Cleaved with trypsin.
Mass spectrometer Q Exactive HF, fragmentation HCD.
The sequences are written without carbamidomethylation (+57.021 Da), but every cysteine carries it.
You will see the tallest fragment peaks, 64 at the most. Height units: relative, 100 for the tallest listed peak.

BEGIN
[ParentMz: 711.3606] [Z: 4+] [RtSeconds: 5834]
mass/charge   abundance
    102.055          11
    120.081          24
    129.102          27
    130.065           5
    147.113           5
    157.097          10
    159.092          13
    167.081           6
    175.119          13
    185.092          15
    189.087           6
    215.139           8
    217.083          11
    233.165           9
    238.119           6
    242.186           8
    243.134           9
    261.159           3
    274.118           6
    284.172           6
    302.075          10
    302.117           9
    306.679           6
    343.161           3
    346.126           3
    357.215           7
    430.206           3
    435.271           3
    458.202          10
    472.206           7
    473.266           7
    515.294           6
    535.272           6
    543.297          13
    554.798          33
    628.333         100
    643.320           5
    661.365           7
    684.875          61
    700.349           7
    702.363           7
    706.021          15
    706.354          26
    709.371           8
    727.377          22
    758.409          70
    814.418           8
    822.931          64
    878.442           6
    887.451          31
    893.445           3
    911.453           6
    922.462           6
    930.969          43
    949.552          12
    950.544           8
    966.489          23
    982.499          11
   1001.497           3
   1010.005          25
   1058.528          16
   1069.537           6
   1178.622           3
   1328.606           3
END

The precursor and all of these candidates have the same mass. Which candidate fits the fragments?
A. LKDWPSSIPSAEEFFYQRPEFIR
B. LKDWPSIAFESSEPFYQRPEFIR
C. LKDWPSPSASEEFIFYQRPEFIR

LKDWPSPSASEEFIFYQRPEFIR (C).

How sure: secure
Explained peaks: 628.333: y9(2+) | 758.409: y11(2+) | 822.931: y12(2+) | 684.875: y10(2+) | 930.969: y14(2+) | 554.798: y8(2+) | 887.451: y13(2+) | 706.354: y17(3+) M+1 | 1010.005: y16(2+) | 120.081: imm(F) | 966.489: y15(2+) | 727.377: b6 | 1058.528: y17(2+) | 185.092: int PS | 706.021: y17(3+) | 159.092: imm(W) | 543.297: b4 | 175.119: y1 | 217.083: int SE | 982.499: b9 | 102.055: imm(E) | 157.097: int PS-CO | 233.165: int FI-CO | 814.418: y12-NH3(2+) | 709.371: b6-H2O | 242.186: b2 | 661.365: y5 | 473.266: y7(2+) | 357.215: b3 | 472.206: int PSASE | 878.442: y13-H2O(2+) | 922.462: y14-NH3(2+) | 167.081: int PS-H2O | 1069.537: b10 | 515.294: a4 | 189.087: int SE-CO | 535.272: b10(2+) | 435.271: y3 | 261.159: int FI | 893.445: b8-H2O | 430.206: int KDW | 1001.497: y16-NH3(2+) | 343.161: int SPSA | 346.126: int SEE